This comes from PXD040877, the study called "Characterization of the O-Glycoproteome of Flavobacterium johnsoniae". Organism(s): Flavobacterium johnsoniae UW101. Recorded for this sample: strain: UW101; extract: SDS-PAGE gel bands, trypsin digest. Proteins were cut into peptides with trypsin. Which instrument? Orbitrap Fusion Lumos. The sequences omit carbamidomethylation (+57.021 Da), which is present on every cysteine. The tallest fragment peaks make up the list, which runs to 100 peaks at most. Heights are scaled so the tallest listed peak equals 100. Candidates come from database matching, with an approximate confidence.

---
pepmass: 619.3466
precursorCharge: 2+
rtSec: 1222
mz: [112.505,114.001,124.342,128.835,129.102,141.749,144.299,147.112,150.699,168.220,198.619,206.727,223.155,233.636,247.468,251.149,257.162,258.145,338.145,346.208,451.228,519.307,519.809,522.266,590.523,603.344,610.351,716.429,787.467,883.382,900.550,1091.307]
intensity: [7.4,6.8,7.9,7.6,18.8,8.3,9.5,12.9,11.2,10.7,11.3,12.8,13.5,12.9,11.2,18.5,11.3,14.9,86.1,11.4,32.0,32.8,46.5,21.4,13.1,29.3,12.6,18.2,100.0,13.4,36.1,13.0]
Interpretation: AEHIAIKEAQK
Estimated confidence: 0.99
Other contenders: -
Chemical formula: C54H92N16O17
Precursor error: -3.2 ppm
Protein match: Small ribosomal subunit protein uS2 (rpsB, A5FJG9)
Measured neutral mass: 1236.679 Da
Residues whose order the peaks leave open: A1-E2, K7-E8, A9-Q10
Peak identities:
129.102	y1-H2O
147.112	y1
223.155	int(HI-CO)
251.149	int(HI)
257.162	y2-H2O
258.145	y2-NH3
338.145	b3
346.208	y3
451.228	b4
519.307	y9(2+)
522.266	b5
603.344	y5
716.429	y6
787.467	y7
900.550	y8